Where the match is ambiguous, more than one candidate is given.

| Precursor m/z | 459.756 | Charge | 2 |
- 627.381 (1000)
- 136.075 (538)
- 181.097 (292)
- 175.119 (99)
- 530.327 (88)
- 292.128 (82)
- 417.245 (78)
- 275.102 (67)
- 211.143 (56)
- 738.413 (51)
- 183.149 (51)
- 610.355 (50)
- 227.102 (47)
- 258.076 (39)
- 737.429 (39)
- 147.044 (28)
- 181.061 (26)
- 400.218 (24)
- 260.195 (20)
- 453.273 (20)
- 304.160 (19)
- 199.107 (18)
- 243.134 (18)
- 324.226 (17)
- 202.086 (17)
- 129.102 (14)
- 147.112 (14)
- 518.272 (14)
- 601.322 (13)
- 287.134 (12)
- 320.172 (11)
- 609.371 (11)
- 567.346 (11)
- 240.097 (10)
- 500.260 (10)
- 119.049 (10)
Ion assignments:
175.119 y1 +R
304.160 y2 +E
417.245 y3 +L
530.327 y4 +L
627.381 y5 +P
292.128 b2 +YQ
287.134 y2-NH3
400.218 y3-NH3
609.371 y5-H2O
610.355 y5-NH3
737.429 y6-H2O
738.413 y6-NH3
275.102 b2-NH3
183.149 internal PL-CO
211.143 internal PL
243.134 internal LE
324.226 internal PLL
453.273 internal PLLE
136.075 Y immonium
Proposed peptide: YQPLLER, 0.99
Share of listed intensity explained: 80%
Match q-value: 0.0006
Measured neutral mass: 917.497 Da
Order taken from the database: Y1-Q2

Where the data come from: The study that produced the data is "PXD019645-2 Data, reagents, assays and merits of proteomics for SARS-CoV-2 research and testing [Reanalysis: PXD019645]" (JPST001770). enzyme=trypsin. Spectra were acquired on Orbitrap Fusion Lumos.